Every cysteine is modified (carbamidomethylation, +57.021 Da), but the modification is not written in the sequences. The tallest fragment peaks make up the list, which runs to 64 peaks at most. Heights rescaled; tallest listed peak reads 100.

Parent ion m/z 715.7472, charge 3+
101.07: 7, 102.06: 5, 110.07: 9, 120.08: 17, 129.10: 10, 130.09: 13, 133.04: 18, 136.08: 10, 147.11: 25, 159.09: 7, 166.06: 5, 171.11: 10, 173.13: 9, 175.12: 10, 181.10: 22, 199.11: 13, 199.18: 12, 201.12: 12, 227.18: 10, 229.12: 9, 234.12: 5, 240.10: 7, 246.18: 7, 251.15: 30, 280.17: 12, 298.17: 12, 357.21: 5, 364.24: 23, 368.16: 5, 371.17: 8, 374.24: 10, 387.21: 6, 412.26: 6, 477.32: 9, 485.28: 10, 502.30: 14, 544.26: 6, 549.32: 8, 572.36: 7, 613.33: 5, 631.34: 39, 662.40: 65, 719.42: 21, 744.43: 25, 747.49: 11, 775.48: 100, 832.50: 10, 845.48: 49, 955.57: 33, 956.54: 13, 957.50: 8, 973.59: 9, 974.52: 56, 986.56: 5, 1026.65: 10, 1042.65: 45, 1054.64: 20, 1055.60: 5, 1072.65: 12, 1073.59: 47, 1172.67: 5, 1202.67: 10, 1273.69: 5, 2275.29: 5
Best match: LHILGQLPTVVETLEQQVK
Est. probability: 99%
Calculated monoisotopic mass: 2144.2205 Da; Mass error: -0.3 ppm; Matched intensity: 72%; Taxon: Trypanosoma brucei; Stretches of unproven order: L1-H2, G5-Q6
Interpreted peaks: 775.48 (b7) | 662.40 (b6) | 974.52 (y8) | 845.48 (y7) | 1073.59 (y9) | 631.34 (y5) | 955.57 (b9-H2O) | 251.15 (b2) | 744.43 (y6) | 147.11 (y1) | 364.24 (b3) | 181.10 (int. PT-H2O) | 1054.64 (b10-H2O) | 502.30 (y4) | 130.09 (y1-NH3) | 199.11 (int. PT) | 201.12 (int. TV) | 199.18 (int. IL-CO) | 1072.65 (b10) | 747.49 (a7) | 129.10 (y1-H2O) | 227.18 (int. IL) | 171.11 (int. LG) | 374.24 (y3) | 229.12 (int. VE) | 110.07 (immonium H) | 477.32 (b4) | 973.59 (b9) | 173.13 (int. TV-CO) | 101.07 (immonium Q) | 246.18 (y2) | 412.26 (int. ILGQ) | 357.21 (y3-NH3) | 613.33 (y5-H2O) | 1273.69 (y11) | 102.06 (immonium E)

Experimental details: Organism of origin: Trypanosoma brucei. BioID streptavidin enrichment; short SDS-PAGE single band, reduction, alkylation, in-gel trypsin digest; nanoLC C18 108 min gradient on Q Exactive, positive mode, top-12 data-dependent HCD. Sample details: material: cells; time: bloodstream form. Digestion was done with trypsin. Spectra were acquired on Q Exactive. Peaks come from MaxQuant's processed lists, in which most multiply charged fragments are given as 1+.